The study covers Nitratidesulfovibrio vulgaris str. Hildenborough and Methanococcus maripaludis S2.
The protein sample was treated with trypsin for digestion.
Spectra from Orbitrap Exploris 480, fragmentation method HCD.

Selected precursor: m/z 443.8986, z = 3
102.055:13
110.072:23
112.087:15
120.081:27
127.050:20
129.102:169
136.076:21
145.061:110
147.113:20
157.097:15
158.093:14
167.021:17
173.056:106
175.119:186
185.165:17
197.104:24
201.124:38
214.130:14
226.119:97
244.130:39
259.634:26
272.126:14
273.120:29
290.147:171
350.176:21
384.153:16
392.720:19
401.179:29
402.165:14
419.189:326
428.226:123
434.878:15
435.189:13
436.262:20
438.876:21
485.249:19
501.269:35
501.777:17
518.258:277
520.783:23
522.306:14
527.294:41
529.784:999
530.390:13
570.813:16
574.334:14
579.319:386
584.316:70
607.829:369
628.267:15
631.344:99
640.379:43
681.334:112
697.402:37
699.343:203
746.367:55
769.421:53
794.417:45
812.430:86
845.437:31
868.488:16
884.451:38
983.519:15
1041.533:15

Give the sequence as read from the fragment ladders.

For the precursor at m/z 443.8986 in charge state 3+, the neutral mass is 1328.674 Da.

y series | from C-terminus | start H2O + H+ (19.018):
y1 175.119: +156.101 = R
y2 290.147: +115.028 = D
y3 419.189: +129.042 = E
y4 518.258: +99.069 = V
y5 631.344: +113.086 = L/I
y6 746.367: +115.023 = D
y7 845.437: +99.070 = V
Between the last y ion and the whole peptide (MH+): 484.24 = residues not identified by this step

With a proton (1.007) as the starting point, the b ladder from the N-terminus reads:
b2 173.056: +172.049 = maybe D + G; order not shown
b3 272.126: +99.070 = V
b5 485.249: +213.123 = maybe G + R, or N + V; order not shown
b6 584.316: +99.067 = V
b7 699.343: +115.027 = D
b8 812.430: +113.087 = L/I

Reading, N- to C-terminus: <gap 172.049>V<gap 213.123>VDLVEDR (unresolved stretches are given as masses). L is written for L/I.

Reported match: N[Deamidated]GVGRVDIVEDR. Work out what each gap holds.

N[Deamidated]G weighs 172.048, for the gap of 172.049.
GR weighs 213.123, for the gap of 213.123.
Calculated mass 1328.668 Da; observed 1328.674 Da.

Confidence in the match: 0.99
What each peak is: 175.119: y1+; 290.147: y2+; 419.189: y3+; 518.258: y4+; 259.634: y4++; 631.344: y5+; 746.367: y6+; 845.437: y7+; 501.269: y8++; 529.784: y9++; 579.319: y10++; 607.829: y11++; 173.056: b2+; 272.126: b3+; 485.249: b5+; 584.316: b6+; 699.343: b7+; 350.176: b7++; 812.430: b8+; 158.093: y1-NH3+; 273.120: y2-NH3+; 401.179: y3-H2O+; 402.165: y3-NH3+; 1041.533: y9-NH3+; 520.783: y9-H2O++; 681.334: b7-H2O+; 794.417: b8-H2O+; 145.061: a2+; 244.130: a3+; 129.102: internal GV-CO; 157.097: internal GV; 214.130: internal GR; 428.226: internal GRVD; 102.055: Imm-E; 112.087: Imm-R-NH3